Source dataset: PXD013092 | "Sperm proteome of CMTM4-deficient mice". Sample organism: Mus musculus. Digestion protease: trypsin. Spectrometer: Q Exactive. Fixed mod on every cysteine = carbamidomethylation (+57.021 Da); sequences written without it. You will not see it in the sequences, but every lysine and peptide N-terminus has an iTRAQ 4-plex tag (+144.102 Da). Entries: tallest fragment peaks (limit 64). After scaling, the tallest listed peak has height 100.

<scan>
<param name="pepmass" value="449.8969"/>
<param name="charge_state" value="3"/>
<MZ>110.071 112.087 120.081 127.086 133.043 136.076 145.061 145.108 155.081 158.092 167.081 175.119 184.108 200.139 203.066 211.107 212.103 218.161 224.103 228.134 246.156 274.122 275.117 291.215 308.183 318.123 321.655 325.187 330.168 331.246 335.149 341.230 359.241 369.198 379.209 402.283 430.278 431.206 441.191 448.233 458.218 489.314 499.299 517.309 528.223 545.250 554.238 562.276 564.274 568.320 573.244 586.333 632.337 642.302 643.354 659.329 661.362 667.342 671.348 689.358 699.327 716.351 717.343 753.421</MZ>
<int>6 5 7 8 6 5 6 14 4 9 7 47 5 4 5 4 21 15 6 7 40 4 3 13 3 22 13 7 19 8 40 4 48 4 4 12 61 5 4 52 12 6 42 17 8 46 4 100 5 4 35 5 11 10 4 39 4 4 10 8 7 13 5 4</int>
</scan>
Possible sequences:
#1 TLASN(deam)GPNLCR	99%
Modifications: deamidation on N5
Formula: C52[13C]3H94N17[15N]O19S
Theoretical neutral mass: 1346.6734 Da
Error: -3.4 ppm
Intensity explained: 83%
Organism: Mus musculus
Precursor neutral mass: 1346.669 Da
Residues whose order the peaks leave open: none
What each peak is:
- 175.119: y(1)
- 335.149: y(2)
- 448.233: y(3)
- 562.276: y(4)
- 659.329: y(5)
- 330.168: y(5)(2+)
- 716.351: y(6)
- 246.156: b(1)
- 359.241: b(2)
- 430.278: b(3)
- 517.309: b(4)
- 632.337: b(5)
- 689.358: b(6)
- 158.092: y(1)-17
- 318.123: y(2)-17
- 431.206: y(3)-17
- 545.250: y(4)-17
- 642.302: y(5)-17
- 321.655: y(5)-17(2+)
- 699.327: y(6)-17
- 341.230: b(2)-18
- 499.299: b(4)-18
- 671.348: b(6)-18
- 218.161: a(1)
- 331.246: a(2)
- 402.283: a(3)
- 489.314: a(4)
- 661.362: a(6)
- 127.086: internal-GP-28
- 155.081: internal-GP
- 184.108: internal-PN-28
- 200.139: internal-NL-28
- 203.066: internal-SN(deam)
- 212.103: internal-PN
- 228.134: internal-NL
- 274.122: internal-LC
- 325.187: internal-PNL
- 112.087: imm. R-17
- 133.043: imm. C(cam)
- 145.108: whole tag